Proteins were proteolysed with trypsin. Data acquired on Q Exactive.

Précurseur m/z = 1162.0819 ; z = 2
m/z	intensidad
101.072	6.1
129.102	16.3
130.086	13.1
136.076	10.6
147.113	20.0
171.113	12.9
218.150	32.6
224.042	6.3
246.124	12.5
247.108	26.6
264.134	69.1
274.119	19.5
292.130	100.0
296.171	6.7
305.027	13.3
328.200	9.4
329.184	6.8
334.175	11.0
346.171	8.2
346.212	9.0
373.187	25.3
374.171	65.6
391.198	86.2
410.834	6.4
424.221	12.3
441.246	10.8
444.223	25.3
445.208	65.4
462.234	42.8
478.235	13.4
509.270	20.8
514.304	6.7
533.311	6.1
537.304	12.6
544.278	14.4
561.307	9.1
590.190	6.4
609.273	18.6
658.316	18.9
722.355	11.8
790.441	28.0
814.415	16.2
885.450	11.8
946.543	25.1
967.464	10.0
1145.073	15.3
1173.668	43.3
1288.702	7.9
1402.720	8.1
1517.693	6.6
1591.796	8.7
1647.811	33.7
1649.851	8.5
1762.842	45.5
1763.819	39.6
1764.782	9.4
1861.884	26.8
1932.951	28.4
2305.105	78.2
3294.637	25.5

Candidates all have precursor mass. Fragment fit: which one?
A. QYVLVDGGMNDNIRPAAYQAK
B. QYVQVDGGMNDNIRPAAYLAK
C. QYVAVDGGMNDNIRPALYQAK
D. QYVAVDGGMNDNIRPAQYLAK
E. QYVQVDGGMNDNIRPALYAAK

The answer is C. Matched b and y ions stand at 7 for A, 5 for B, 16 for C, 14 for D and 5 for E.

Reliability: 99%
Peaks accounted for:
m/z 101.072: a1
m/z 129.102: y1-H2O
m/z 130.086: y1-NH3
m/z 136.076: imm(Y)
m/z 147.113: y1
m/z 171.113: int(VA)
m/z 218.150: y2
m/z 264.134: a2
m/z 274.119: b2-H2O
m/z 292.130: b2
m/z 328.200: y3-H2O
m/z 329.184: y3-NH3
m/z 334.175: int(YVA)
m/z 346.212: y3
m/z 373.187: b3-H2O
m/z 374.171: b3-NH3
m/z 391.198: b3
m/z 444.223: b4-H2O
m/z 445.208: b4-NH3
m/z 462.234: b4
m/z 509.270: y4
m/z 533.311: a5
m/z 544.278: b5-NH3
m/z 561.307: b5
m/z 658.316: b6-H2O
m/z 790.441: y7
m/z 946.543: y8
m/z 1173.668: y10
m/z 1288.702: y11
m/z 1402.720: y12
m/z 1647.811: y15
m/z 1762.842: y16
m/z 1932.951: y18